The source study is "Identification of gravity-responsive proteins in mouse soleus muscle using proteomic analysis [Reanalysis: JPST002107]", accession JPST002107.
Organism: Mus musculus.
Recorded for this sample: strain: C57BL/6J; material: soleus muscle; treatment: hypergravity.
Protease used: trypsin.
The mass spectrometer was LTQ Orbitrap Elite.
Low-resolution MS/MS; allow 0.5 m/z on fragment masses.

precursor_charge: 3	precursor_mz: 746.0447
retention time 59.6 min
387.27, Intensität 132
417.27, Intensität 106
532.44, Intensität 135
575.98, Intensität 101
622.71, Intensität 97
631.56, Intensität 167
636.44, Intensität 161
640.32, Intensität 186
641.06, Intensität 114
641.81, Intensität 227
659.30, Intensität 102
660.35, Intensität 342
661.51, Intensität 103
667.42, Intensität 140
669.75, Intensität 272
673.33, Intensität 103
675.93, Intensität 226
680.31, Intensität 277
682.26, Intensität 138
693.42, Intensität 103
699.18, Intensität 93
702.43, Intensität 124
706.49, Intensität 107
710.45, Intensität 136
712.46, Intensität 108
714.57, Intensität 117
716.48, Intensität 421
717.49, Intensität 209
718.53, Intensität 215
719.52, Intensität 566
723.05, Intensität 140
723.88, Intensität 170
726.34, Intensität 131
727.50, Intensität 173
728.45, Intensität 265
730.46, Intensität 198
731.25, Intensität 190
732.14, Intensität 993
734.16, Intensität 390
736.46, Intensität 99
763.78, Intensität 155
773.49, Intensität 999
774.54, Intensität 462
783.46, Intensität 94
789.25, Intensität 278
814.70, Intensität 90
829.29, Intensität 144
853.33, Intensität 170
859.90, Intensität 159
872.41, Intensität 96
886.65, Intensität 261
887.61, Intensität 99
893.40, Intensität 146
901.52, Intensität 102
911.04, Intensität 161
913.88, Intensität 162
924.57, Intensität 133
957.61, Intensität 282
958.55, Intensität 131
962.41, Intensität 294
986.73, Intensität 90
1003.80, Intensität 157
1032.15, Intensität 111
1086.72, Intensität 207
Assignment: TPDHEIQGSK[+57.0215]EALIQDLER
Confidence in the match: likely
Other contenders: TPDHEIQGSKE[+57.0215]ALIQDLER - long shot
Protein: Myotilin (Myot, Q9JIF9)
Protein positions: 144-162
Peak labels, assuming the first:
773.49: y6
732.14: b13++
774.54: y6 isotope
660.35: y5
957.61: y8
789.25: b14++
886.65: y7
675.93: b12++
1086.72: y9
640.32: b11++
636.44: y10++
829.29: y14++
532.44: y4
958.55: y8 isotope
417.27: y3
693.42: b6
661.51: y5 isotope
575.98: b10++
887.61: y7 isotope